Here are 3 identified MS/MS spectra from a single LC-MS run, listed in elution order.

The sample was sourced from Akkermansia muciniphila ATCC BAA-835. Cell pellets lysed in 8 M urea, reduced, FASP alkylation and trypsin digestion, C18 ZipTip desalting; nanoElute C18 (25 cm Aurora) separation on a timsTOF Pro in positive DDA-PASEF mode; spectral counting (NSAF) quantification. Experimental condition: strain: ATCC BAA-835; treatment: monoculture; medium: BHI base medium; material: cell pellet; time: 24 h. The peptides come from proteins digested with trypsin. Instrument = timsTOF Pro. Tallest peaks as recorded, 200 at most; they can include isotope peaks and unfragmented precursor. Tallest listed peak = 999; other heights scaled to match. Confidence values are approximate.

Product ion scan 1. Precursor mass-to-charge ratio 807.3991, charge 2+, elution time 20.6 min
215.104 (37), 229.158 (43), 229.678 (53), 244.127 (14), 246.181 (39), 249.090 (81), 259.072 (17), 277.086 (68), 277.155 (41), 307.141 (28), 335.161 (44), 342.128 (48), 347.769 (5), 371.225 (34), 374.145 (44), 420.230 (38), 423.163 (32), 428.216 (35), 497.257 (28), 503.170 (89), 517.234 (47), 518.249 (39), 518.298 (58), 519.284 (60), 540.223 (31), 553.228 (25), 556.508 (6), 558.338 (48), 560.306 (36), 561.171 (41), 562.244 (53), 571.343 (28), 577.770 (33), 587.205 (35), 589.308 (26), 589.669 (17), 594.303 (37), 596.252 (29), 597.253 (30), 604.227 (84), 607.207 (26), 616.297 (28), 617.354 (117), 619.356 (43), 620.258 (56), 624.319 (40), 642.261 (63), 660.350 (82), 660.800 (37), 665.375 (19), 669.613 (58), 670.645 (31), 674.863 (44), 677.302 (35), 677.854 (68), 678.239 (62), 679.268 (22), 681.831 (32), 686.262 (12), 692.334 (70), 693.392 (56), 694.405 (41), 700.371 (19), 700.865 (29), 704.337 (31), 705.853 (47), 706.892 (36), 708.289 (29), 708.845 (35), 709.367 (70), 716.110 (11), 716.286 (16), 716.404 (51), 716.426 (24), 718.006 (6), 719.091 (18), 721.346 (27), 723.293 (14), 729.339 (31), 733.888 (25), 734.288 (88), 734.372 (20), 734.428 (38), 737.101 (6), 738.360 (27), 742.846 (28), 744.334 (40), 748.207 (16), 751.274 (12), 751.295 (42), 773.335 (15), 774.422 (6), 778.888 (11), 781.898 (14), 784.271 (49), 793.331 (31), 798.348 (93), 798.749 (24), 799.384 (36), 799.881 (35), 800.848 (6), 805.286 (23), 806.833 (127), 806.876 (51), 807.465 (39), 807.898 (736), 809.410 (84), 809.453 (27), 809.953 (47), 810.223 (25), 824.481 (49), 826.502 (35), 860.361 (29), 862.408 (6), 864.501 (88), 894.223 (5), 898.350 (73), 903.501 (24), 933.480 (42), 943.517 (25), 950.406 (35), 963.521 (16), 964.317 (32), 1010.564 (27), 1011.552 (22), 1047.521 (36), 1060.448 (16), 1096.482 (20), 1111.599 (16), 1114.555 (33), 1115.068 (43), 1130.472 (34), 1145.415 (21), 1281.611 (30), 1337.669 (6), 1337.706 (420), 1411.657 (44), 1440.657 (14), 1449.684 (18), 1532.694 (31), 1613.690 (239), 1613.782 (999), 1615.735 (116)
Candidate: M[Oxidation]EPETFFVVVNASK, 99%
Peak annotations: a2 249.090 | b2-H2O 259.072 | b2 277.086 | b3 374.145 | b4 503.170 | y5 518.298 | b5 604.227 | y6 617.354 | y12-H2O^2+ 660.350 | y7 716.426 | y13^2+ 733.888 | b6 751.295 | b7 898.350 | y9 1010.564 | b9 1096.482 | y10 1111.599 | y12 1337.706 | b13-H2O 1449.684 | prec 1613.782

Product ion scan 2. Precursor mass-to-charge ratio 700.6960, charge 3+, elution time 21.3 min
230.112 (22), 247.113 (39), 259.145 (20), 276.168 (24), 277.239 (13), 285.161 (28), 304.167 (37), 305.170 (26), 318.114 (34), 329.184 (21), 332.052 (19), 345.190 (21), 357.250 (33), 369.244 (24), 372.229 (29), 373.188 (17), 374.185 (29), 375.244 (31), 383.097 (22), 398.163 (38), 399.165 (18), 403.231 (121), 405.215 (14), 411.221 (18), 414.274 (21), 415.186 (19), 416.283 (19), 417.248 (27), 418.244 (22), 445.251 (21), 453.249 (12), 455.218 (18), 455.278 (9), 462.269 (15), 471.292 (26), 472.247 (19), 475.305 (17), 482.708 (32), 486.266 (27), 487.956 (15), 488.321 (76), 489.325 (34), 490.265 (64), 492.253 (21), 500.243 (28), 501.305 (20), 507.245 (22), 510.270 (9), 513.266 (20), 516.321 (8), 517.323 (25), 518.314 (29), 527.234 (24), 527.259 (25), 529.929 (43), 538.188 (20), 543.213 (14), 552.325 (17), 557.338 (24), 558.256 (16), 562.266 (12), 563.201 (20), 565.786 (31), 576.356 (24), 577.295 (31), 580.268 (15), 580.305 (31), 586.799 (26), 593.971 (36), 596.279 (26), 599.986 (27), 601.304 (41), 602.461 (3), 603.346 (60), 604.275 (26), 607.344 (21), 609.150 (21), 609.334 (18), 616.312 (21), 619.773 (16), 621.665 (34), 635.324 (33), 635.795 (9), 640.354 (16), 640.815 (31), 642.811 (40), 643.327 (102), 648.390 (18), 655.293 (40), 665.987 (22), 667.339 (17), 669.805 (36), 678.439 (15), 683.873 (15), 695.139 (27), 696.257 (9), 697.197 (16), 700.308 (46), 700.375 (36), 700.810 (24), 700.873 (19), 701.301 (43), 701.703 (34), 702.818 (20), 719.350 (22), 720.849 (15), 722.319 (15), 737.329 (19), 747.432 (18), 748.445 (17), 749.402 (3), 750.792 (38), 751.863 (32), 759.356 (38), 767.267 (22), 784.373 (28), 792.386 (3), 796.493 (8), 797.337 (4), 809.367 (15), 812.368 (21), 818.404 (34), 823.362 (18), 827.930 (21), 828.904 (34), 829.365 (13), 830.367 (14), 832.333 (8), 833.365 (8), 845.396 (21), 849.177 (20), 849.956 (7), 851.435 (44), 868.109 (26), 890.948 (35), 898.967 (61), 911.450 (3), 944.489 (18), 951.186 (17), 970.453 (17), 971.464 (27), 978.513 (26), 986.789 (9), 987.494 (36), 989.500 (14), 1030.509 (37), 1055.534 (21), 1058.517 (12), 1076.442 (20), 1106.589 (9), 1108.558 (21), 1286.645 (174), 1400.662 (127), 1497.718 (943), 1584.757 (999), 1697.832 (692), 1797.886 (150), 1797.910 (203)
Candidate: FGVVLSPDGGALPEMMRPAR, 90%
Peak annotations: a3 276.168 | b3 304.167 | int. PDGGA 398.163 | int. PDGGA 13C 399.165 | b4 403.231 | int. ALPE 411.221 | a5 488.321 | a5 13C 489.325 | b5 516.321 | y10-H2O^2+ 577.295 | b6 603.346 | y12^2+ 643.327 | y15-NH3^2+ 784.373 | y17^2+ 898.967 | b10-H2O 911.450 | y8-NH3 970.453 | y8 987.494 | y13 1400.662 | y14 1497.718 | y15 1584.757 | y16 1697.832

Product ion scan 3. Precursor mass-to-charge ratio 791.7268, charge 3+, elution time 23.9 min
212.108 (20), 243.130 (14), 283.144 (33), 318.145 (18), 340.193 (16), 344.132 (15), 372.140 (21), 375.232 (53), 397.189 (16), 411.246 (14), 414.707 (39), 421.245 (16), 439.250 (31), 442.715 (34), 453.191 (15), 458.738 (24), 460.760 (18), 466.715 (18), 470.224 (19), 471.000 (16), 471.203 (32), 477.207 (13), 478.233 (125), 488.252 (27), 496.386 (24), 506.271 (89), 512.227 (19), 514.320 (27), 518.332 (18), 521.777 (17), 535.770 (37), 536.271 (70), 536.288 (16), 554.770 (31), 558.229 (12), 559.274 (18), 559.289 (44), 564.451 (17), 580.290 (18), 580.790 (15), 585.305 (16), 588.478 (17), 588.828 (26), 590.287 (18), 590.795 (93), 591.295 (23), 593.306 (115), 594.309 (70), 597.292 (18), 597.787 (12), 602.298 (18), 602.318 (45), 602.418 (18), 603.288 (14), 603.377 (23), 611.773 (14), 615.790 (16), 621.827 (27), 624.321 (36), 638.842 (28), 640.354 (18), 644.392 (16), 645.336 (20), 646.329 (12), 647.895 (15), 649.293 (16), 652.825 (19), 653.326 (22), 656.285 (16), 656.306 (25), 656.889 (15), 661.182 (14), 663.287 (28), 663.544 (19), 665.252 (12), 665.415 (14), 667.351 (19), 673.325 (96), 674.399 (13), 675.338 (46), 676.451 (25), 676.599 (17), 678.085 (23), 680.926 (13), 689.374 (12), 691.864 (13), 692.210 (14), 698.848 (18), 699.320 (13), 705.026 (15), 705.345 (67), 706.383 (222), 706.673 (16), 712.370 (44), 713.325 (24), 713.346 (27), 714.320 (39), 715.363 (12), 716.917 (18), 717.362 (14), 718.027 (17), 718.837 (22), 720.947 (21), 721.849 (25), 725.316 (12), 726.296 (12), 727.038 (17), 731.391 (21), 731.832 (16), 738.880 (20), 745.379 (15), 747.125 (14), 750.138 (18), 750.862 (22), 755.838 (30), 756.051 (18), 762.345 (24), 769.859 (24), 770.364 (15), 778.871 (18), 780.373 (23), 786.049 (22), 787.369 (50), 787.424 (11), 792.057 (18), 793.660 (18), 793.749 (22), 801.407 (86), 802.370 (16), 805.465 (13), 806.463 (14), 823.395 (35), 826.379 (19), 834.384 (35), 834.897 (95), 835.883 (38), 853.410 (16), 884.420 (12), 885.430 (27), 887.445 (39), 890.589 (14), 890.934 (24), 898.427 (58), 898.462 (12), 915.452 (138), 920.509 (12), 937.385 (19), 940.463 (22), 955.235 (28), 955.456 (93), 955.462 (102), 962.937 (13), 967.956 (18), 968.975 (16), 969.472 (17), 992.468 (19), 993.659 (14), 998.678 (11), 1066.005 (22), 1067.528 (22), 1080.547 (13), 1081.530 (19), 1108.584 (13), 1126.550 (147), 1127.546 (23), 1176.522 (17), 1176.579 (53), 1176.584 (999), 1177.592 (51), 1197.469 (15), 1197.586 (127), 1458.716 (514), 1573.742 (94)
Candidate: ELPVYQANPGGAPC[Carbamidomethyl]NVLSMLSR, 99%
Peak annotations: b2 243.130 | y3 375.232 | b4-H2O 421.245 | b4 439.250 | int. PC[Carbamidomethyl]NV 471.203 | int. YQAN 477.207 | y4 506.271 | int. PVYQA 559.289 | y10-NH3^2+ 580.290 | y10-NH3^2+ 13C 580.790 | y5 593.306 | y5 13C 594.309 | b5 602.318 | y11-NH3^2+ 615.790 | y11^2+ 624.321 | y12^2+ 652.825 | y12^2+ 13C 653.326 | int. PVYQAN 673.325 | y6-NH3 689.374 | y6 706.383 | b6-H2O 712.370 | b6-NH3 713.346 | prec-NH3^3+ 786.049 | b7 801.407 | y7 805.465 | b8-NH3 898.427 | b8 915.452 | y18^2+ 967.956 | y20^2+ 1066.005 | b11 1126.550 | b11 13C 1127.546 | y10 1176.584 | y10 13C 1177.592 | b12 1197.586 | y14 1458.716